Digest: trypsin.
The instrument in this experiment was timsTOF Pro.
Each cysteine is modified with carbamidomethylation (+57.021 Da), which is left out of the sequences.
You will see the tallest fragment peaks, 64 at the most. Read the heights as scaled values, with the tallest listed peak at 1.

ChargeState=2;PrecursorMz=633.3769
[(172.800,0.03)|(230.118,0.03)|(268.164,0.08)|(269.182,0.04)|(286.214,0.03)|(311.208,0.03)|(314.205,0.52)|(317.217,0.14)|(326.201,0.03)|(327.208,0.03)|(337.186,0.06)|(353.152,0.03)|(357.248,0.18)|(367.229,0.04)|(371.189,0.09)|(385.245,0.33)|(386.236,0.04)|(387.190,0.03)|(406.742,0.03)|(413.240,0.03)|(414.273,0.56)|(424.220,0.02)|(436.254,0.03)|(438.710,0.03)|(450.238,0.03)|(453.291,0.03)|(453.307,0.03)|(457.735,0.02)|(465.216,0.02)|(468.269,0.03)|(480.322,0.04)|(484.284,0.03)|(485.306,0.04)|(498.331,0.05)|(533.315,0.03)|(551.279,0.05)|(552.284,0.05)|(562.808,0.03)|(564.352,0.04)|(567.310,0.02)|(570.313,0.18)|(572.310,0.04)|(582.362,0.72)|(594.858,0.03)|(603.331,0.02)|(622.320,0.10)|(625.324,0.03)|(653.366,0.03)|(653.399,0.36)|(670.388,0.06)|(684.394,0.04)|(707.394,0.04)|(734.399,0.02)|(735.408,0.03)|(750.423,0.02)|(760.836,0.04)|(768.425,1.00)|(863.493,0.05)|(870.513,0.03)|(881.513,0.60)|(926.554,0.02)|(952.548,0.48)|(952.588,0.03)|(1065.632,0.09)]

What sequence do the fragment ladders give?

Precursor at m/z 633.3769 and 2+, hence neutral mass 1264.739 Da.

Beginning at water plus a proton (19.018), read the y ions from the C-terminus:
y ion 317.217: +298.199 = a gap, left open
y ion 414.273: +97.056 = P
y ion 485.306: +71.033 = A
y ion 582.362: +97.056 = P
y ion 653.399: +71.037 = A
y ion 768.425: +115.026 = D
y ion 881.513: +113.088 = L/I
y ion 952.548: +71.035 = A
y ion 1065.632: +113.084 = L/I
Subtract the last y ion from the whole peptide (MH+): 200.11 = a gap, perhaps L/I + S, or T + V

b ladder (N-terminus first), start = proton (1.007):
b ion 314.205: +313.198 = a gap, left open
b ion 385.245: +71.040 = A
b ion 498.331: +113.086 = L/I
b ion 684.394: +186.063 = a gap, perhaps W, or A + D, or E + G

So far the sequence reads [200.11 Da]LALDAPAP[298.199 Da], with masses in place of the unread parts. L = Leu or Ile.

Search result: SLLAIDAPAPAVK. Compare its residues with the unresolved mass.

- SL: calculated 200.116, observed 200.11
- AVK: calculated 298.200, observed 298.199
Its calculated mass is 1264.739 Da, and the precursor gives 1264.739.

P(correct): 0.99
Explained peaks:
mz,ion
268.164,internal PAV
286.214,a3+
314.205,b3+
317.217,y3+
327.208,y7++
337.186,internal APAP
357.248,a4+
367.229,b4-H2O+
385.245,b4+
413.240,internal LAID
414.273,y4+
436.254,internal PAPAV
468.269,y10-NH3++
480.322,b5-H2O+
485.306,y5+
498.331,b5+
533.315,y11++
582.362,y6+
653.399,y7+
684.394,b7+
750.423,y8-H2O+
768.425,y8+
863.493,y9-H2O+
881.513,y9+
952.548,y10+
1065.632,y11+